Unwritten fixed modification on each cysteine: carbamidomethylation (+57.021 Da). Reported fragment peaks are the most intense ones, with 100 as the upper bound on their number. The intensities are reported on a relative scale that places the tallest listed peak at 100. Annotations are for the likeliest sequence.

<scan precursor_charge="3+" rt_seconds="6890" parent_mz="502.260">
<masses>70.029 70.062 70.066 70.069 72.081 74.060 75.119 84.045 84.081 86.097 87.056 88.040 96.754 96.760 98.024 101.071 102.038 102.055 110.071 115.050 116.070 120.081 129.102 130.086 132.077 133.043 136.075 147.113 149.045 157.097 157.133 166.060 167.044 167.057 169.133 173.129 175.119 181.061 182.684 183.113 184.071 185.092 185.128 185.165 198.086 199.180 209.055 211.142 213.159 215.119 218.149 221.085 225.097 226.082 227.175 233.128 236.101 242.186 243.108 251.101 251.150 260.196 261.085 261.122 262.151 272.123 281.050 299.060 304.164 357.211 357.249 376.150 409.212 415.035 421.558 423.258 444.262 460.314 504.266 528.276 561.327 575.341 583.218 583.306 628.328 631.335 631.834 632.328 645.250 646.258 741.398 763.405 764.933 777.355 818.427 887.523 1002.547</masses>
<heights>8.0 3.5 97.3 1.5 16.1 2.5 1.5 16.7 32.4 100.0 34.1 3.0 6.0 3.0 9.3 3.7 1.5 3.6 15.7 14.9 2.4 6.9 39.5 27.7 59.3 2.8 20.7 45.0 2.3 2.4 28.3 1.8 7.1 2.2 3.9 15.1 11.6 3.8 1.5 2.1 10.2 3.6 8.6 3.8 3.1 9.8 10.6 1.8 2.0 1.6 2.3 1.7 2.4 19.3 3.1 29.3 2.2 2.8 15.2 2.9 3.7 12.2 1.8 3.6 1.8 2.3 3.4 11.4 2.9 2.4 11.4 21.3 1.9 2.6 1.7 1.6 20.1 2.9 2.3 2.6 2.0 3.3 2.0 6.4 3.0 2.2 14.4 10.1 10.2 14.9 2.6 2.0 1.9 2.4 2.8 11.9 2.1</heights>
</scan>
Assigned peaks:
y1	147.11
y1^2+	74.06
y2	260.20
y4	460.31
y5	575.34
y8	887.52
y8^2+	444.26
y9	1002.55
y10^2+	583.31
y11^2+	631.83
y11^3+	421.56
b2	243.11
y1-18	129.10
y1-17	130.09
y2-18	242.19
b2-18	225.10
b2-17	226.08
a1	87.06
internal PS-28	157.10
internal PS	185.09
internal IL-28	199.18
internal IL	227.18
internal PY-28	233.13
internal PY	261.12
internal PYD	376.15
internal PSKDSI	628.33
immonium P	70.07
immonium Q-17	84.05
immonium K-17	84.08
immonium L/I	86.10
immonium D	88.04
immonium Q	101.07
immonium Y	136.08
Sequences that fit:
#1 NQPYDPSKDSILK, probability 99%
Mods: none
Bond coverage: 8 of 12
Protein match: V-type proton ATPase subunit F (TRIADDRAFT_37267, B3RMB4)
Location: 104-116
Measured neutral mass: 1503.758 Da

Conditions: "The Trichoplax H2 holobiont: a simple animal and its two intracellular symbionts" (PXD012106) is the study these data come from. Organism(s): Trichoplax sp. H2. Sample details: material: whole animals. The proteins were cleaved with trypsin. The fragmentation method was HCD, and the measurements were made on Q Exactive.